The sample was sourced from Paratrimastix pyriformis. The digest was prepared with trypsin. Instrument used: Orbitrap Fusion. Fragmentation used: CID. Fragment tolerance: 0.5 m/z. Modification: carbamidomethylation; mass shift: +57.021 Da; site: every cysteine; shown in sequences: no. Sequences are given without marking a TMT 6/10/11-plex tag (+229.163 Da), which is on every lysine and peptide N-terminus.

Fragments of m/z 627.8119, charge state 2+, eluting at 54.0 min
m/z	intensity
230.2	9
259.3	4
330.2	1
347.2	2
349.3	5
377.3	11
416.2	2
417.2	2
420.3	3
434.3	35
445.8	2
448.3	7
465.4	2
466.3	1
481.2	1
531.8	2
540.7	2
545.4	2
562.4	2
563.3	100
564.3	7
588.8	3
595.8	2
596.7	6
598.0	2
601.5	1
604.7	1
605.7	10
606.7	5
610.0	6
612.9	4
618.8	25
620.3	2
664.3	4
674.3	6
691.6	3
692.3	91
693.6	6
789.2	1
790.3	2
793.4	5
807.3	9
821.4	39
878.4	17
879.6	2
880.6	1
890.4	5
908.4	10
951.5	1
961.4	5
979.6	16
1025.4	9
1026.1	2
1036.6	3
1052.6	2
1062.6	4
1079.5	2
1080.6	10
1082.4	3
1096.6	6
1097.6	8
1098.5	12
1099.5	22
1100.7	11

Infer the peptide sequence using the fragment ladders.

From precursor m/z 627.8119 and charge 2+, the neutral mass comes to 1253.609 Da.

Start at 19.018 (water plus a proton) and follow the y series from the C-terminus:
y(n) 347.2: +328.2 = a stretch of undetermined residues
y(n) 434.3: +87.1 = S
y(n) 563.3: +129.0 = E
y(n) 692.3: +129.0 = E
y(n) 807.3: +115.0 = D
y(n) 878.4: +71.1 = A
Subtract the last y ion from the whole peptide (MH+): 376.2 = F with the terminal +229.16

The b ladder begins at 1.007 (a proton) and is read from the N-terminus:
b1 377.3: +376.3 = F with the terminal +229.16
b2 448.3: +71.0 = A
b(n) 821.4: +373.1 = a stretch of undetermined residues
b(n) 908.4: +87.0 = S
b(n) 979.6: +71.2 = A
b(n) 1080.6: +101.0 = T
Last b ion to whole peptide (MH+, less water): 156.0 = R

FADEESATR is the matched peptide, and its calculated mass is 1253.609 Da.

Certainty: almost certain, 99%
Marked peaks: y3 = 347.2, y4 = 434.3, y5 = 563.3, y6 = 692.3, y7 = 807.3, y8 = 878.4, b1 = 377.3, b2 = 448.3, b5 = 821.4, b6 = 908.4, b7 = 979.6, b8 = 1080.6, b6-H2O = 890.4, b7-H2O = 961.4, b8-H2O = 1062.6, a1 = 349.3, a2 = 420.3, precursor-H2O²⁺ = 618.8, y5 isotope = 564.3, y8 isotope = 879.6